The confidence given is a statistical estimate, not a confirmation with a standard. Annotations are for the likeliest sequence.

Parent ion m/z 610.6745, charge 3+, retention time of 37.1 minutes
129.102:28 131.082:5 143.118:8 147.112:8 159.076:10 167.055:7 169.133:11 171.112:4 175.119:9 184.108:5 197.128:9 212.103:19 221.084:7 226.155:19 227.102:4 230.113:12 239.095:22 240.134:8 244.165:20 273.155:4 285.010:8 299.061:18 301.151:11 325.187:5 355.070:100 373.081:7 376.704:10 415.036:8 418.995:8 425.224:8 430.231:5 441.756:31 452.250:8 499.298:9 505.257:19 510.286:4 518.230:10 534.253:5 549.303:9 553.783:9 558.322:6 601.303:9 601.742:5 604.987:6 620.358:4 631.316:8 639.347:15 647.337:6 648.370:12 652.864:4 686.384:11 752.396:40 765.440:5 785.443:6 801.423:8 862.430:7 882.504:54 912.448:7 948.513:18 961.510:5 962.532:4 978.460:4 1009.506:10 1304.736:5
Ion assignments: y1 +K 147.112, y2 +P 244.165, y4 +GE 430.231, y5 +K 558.322, y6 +Q 686.384, y7 +V 785.443, y8 +P 882.504, y8 2+ 441.756, y12 2+ 652.864, y14 2+ +PK 765.440, b2 +AS 159.076, b3 +A 230.113, b4 +A 301.151, b8 752.396, b8 2+ 376.704, b9 2+ +P 425.224, b10 +V 948.513, y1-H2O 129.102, y2-H2O 226.155, b3-H2O 212.103, a2 131.082, a4 273.155, int(AAP) 240.134, int(PVQ) 325.187, int(PKPE) 452.250, int(PKPEP) 549.303, int(PVQKGE) 639.347, int(PKPEPV) 648.370
Call: ASAAPKPEPVPVQKGEPK
Posterior probability: 99%
Next best: none
Modifications: none
Molecular formula: C82H136N22O25
Calculated monoisotopic mass: 1829.0047 Da
Intensity explained: 51%
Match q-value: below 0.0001
From protein: PDZ and LIM domain protein 5 (PDLIM5, Q96HC4)
Observed mass: 1829.002 Da
Residues whose order the peaks leave open: A1-S2, P5-K6, P7-E8, G15-E16

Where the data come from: The study's record names Homo sapiens and Mus musculus. Enzyme used for proteolysis: trypsin. MS used: Q Exactive.